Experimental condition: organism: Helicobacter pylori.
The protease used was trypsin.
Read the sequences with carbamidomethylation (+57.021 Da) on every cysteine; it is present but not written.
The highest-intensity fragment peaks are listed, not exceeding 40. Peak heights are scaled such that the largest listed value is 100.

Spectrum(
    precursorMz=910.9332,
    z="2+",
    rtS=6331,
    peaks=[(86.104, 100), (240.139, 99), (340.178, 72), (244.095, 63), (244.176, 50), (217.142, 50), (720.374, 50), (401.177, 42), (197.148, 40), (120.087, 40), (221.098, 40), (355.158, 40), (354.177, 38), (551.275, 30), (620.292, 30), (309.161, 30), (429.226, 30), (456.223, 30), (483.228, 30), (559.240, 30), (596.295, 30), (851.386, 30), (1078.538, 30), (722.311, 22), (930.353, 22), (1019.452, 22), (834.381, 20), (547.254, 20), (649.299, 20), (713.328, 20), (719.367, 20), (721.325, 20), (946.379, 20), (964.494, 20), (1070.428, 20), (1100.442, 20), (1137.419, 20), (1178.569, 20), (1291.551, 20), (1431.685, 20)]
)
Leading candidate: EKNEIENLMAGYANPK - 90%
Calculated monoisotopic mass: 1819.8774 Da
Error: -14.1 ppm
Bonds covered: 4 of 15
Taxon: Helicobacter pylori
Observed mass: 1819.852 Da
Order taken from the database: E1-E6, A10-K16
Interpreted peaks: 240.139 is b2-H2O, 354.177 is b3-H2O, 355.158 is b3-NH3, 483.228 is b4-H2O, 551.275 is b9++, 596.295 is b5-H2O, 720.374 is y7, 834.381 is y8-NH3, 851.386 is y8, 964.494 is y9, 1078.538 is y10, 1431.685 is y13-H2O